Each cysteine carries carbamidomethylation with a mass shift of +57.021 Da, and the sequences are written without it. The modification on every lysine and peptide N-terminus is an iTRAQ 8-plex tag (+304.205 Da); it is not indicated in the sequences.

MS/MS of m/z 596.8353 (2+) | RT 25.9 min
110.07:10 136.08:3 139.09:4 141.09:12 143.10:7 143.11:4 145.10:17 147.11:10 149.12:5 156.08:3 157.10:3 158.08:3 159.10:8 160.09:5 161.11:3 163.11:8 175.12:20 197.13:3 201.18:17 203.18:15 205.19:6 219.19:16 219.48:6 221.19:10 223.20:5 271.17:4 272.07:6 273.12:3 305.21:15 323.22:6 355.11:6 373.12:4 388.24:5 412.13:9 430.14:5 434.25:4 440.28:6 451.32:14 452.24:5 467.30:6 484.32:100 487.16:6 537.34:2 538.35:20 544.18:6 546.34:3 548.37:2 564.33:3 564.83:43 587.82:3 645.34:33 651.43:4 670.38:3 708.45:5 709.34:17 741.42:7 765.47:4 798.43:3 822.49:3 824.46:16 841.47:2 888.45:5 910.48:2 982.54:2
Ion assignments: 175.12 = y_1 +R | 484.32 = y_4 +PVL | 670.38 = y_6 +AD | 741.42 = y_7 +A | 452.24 = b_1 +M(ox) | 709.34 = b_4 +AAD | 271.17 = y_2-NH3 | 467.30 = y_4-NH3 | 841.47 = b_6-CH4SO | 564.83 = precursor-CH4SO++ | 587.82 = precursor-H2O++
Top candidate: M(ox)AADPVLR (95%)
Mods: oxidation on M1; Residues whose order the peaks leave open: A3-D4, P5-L7

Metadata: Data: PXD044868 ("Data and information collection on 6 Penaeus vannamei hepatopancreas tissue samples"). Species sampled: Penaeus vannamei. Sample details: material: hepatopancreas; treatment: white spot syndrome virus infection; time: 12 h post infection. Digestion protease: trypsin. Run on Q Exactive HF.